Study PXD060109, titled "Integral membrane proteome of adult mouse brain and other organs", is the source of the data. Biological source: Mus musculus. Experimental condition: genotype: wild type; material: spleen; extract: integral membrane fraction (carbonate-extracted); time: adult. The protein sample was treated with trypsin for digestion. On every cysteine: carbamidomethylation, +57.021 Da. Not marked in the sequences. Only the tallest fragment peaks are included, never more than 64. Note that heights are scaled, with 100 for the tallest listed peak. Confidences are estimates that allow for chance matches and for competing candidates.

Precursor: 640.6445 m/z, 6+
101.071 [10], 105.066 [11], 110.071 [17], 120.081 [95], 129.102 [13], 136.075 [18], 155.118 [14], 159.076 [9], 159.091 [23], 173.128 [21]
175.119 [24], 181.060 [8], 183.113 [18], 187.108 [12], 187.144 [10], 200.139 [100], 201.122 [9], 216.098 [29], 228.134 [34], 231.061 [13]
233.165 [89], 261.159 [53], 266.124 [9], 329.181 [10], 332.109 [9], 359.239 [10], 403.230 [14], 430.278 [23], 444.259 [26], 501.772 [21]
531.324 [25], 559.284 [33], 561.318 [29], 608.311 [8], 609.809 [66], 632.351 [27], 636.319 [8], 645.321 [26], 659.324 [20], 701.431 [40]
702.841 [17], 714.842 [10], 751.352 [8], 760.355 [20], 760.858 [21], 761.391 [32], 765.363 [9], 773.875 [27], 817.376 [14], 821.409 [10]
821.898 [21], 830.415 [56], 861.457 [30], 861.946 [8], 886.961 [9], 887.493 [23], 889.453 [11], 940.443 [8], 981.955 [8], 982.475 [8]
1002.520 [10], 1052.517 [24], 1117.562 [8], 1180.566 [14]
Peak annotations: 175.119: y(1) +R | 403.230: y(3) +VE | 531.324: y(4) +K | 701.431: y(6) +GI | 444.259: y(7)^2+ +W | 501.772: y(8)^2+ +D | 1117.562: y(9) +D | 559.284: y(9)^2+ | 609.809: y(10)^2+ +T | 645.321: y(11)^2+ +A | 702.841: y(12)^2+ +D | 760.355: y(13)^2+ +D | 228.134: b(2) +NL | 636.319: y(11)-H2O^2+ | 751.352: y(13)-H2O^2+ | 200.139: a(2) | 329.181: internal LSQ | 332.109: internal TDD | 101.071: imm. Q | 110.071: imm. H | 159.091: imm. W | 760.858: y(13)^2+ M+1
Hits: {"NLSQILSDREEIAHHM[+15.9949]QSTLDDATDDWGIKVER": "very likely"}
Elemental formula: C161H256N48O59S
Precursor error: +0.1 ppm
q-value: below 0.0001
Protein match: Stomatin (Stom, P54116)
Location: 159-191
Probable second peptide in the scan: FLLTQHQYQEAMAALR (3+), giving 261.159: b(2) | 359.239: y(3) | 430.278: y(4) | 561.318: y(5) | 632.351: y(6) | 889.453: y(8) | 1052.517: y(9)